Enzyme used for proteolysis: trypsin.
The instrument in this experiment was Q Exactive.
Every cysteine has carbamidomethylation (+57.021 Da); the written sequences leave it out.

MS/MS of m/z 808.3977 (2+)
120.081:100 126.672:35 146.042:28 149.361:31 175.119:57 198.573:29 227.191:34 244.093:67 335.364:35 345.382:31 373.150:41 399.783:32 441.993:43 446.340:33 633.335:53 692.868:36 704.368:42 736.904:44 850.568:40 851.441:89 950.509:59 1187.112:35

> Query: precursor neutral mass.
That works out to 1614.781 Da: (m/z − 1.00728) × 2.

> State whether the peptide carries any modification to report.
No, there is none to report.

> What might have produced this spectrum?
{"ENFFQVFAPVFDR": "99%"}

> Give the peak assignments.
120.081 is imm F, 175.119 is y1, 244.093 is b2, 373.150 is b3-H2O, 633.335 is y5, 704.368 is y6, 851.441 is y7, 950.509 is y8

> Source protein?
DnaJ homolog subfamily C member 2 (DNAJC2, A0A671YCL6), residues 173 to 185.

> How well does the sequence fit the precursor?
-1.4 ppm, based on a calculated m/z of 808.3988.